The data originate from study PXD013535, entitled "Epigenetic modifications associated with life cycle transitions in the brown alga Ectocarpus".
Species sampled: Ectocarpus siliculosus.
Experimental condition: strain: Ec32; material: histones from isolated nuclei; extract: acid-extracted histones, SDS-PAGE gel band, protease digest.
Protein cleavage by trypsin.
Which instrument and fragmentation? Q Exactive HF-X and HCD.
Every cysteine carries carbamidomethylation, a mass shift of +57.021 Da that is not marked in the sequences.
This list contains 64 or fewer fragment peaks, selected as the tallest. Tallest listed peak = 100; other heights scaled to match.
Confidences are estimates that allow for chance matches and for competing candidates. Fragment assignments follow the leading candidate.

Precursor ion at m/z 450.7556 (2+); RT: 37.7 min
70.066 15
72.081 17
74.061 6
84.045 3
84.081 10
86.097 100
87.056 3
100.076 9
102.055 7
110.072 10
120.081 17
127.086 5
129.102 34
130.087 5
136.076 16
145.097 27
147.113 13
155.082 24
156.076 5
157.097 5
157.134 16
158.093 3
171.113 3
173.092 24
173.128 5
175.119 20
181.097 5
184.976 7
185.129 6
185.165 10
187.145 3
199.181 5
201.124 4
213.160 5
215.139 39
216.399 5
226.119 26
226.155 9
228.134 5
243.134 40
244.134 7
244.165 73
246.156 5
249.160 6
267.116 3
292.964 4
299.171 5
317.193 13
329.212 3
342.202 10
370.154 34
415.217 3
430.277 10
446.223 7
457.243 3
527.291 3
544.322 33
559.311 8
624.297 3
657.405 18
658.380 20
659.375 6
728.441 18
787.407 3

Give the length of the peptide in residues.
8 residues in total.

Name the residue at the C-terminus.
K = lysine.

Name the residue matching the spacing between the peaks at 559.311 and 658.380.
Observed 99.069, residue mass 99.068, matched to valine (V).

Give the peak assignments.
| m/z | ion |
|---|---|
| 147.113 | y1 |
| 244.165 | y2 |
| 446.223 | y4 |
| 559.311 | y5 |
| 658.380 | y6 |
| 787.407 | y7 |
| 243.134 | b2 |
| 342.202 | b3 |
| 129.102 | y1-18 |
| 130.087 | y1-17 |
| 226.155 | y2-18 |
| 215.139 | a2 |
| 173.128 | IS-28 internal |
| 185.165 | VI-28 internal |
| 201.124 | IS internal |
| 213.160 | VI internal |
| 415.217 | VISD internal |
| 70.066 | immonium P |
| 72.081 | immonium V |
| 84.045 | immonium E-18 |
| 84.081 | immonium K-17 |
| 86.097 | immonium L/I |
| 102.055 | immonium E |

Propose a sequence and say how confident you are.
LEVISDPK
Estimated confidence: secure
Probable second peptide in the scan: ATALNLAAR, charge 2, m/z 450.77; its peaks: b2 173.092, y1 175.119, y2 246.156, y3 317.193, y4 430.277, y5 544.322, y6 657.405, y7 728.441